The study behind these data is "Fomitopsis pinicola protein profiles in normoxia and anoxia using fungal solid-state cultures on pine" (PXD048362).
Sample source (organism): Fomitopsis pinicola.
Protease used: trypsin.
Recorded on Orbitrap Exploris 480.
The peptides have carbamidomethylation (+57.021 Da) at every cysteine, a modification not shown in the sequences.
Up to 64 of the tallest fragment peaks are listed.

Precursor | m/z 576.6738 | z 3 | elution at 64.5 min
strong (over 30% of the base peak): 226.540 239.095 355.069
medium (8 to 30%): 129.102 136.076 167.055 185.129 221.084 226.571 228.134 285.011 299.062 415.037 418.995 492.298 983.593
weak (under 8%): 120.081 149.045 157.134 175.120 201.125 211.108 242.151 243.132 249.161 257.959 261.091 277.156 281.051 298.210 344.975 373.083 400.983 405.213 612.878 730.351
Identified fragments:
983.593,y9
492.298,y9++
612.878,y12++ +GAL
228.134,b2 +VQ
129.102,y1-H2O
211.108,b2-NH3
136.076,immonium Y
Potential peptides:
* VQYLGALPGAIKEQLK (low)
Precursor neutral mass: 1727.000 Da